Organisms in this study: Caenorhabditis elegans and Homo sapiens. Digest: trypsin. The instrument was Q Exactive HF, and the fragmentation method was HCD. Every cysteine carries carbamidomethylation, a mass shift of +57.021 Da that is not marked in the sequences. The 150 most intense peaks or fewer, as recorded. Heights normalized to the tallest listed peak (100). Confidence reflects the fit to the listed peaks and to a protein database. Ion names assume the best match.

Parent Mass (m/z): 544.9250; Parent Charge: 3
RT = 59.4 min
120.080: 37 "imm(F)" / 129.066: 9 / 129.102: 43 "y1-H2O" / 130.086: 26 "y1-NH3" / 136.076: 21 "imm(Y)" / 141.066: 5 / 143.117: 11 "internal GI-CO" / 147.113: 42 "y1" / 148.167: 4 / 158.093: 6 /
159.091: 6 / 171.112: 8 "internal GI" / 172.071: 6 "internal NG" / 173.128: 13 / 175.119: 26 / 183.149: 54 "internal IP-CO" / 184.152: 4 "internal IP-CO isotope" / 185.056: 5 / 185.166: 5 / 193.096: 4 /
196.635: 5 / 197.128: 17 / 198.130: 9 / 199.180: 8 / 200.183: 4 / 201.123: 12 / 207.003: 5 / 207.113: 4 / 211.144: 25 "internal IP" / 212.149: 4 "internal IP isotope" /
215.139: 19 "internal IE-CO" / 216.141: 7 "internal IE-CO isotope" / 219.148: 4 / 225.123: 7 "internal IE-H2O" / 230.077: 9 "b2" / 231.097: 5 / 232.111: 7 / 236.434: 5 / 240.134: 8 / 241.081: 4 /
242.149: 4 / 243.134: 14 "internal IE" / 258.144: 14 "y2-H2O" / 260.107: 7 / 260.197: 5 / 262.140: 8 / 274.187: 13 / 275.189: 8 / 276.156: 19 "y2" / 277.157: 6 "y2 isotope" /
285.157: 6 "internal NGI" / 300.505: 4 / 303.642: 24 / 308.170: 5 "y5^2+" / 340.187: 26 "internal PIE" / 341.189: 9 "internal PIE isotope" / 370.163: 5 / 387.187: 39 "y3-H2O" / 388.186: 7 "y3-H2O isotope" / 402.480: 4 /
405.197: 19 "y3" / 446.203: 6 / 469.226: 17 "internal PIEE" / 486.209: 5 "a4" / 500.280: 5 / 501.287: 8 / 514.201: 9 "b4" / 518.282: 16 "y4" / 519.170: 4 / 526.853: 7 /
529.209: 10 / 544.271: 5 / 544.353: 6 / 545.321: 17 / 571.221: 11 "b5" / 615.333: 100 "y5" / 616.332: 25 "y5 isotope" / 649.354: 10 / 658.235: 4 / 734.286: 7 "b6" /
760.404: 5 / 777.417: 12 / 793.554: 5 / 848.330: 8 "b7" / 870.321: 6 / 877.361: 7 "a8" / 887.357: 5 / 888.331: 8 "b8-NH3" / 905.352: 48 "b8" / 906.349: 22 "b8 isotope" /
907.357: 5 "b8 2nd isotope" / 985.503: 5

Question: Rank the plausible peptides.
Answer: DNFHGYNGIPIEEK, 99%

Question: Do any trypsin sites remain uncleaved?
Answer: Zero missed sites.

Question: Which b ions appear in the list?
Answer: b2, b4, b5, b6, b7 and b8.

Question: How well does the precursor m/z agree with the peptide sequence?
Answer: The error is -2.9 ppm relative to the theoretical m/z of 544.9266.

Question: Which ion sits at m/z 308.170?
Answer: Ion: y5^2+. m/z: 308.170. Corresponds to the last 5 residues (PIEEK), charge 2+.